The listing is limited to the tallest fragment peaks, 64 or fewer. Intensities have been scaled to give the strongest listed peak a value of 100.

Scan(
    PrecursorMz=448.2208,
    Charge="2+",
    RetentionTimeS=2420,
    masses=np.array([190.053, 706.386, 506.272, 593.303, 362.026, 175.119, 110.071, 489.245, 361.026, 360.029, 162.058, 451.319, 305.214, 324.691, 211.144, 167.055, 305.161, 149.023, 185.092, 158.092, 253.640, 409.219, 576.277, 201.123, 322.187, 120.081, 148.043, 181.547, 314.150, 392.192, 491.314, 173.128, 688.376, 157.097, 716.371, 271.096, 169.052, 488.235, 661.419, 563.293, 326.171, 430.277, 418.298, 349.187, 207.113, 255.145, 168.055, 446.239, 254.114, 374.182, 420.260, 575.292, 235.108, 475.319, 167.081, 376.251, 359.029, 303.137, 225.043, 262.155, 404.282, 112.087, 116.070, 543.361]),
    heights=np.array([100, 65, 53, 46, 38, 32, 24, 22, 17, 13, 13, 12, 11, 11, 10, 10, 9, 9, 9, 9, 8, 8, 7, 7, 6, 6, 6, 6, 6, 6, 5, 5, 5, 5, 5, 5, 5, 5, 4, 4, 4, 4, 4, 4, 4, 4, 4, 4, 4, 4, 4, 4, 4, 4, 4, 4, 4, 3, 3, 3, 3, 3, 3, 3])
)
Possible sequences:
1) [Acetyl]-M[Oxidation]ISPSFR [possible]
2) [Acetyl]-M[Oxidation]LSPSFR [possible]
Measured neutral mass: 894.427 Da
What each peak is (top candidate): 112.087 = imm R-NH3, 120.081 = imm F, 157.097 = internal SP-CO, 158.092 = y1-NH3, 162.058 = a1, 167.081 = internal SP-H2O, 173.128 = internal IS-CO, 175.119 = y1, 185.092 = internal SP, 190.053 = b1, 201.123 = internal IS, 207.113 = internal SF-CO, 235.108 = internal SF, 253.640 = y4++, 303.137 = b2, 305.161 = y2-NH3, 322.187 = y2, 326.171 = b3-CH4SO, 392.192 = y3-NH3, 409.219 = y3, 489.245 = y4-NH3, 506.272 = y4, 575.292 = y5-H2O, 576.277 = y5-NH3, 593.303 = y5, 688.376 = y6-H2O, 706.386 = y6

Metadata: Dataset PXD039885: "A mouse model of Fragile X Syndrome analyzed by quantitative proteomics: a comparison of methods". Sampled organism(s): Mus musculus. Sample details: material: cerebellum; tmt mix: wild type and Fmr1 knockout. Proteins were cut into peptides with trypsin. These are HCD spectra acquired on Orbitrap Eclipse.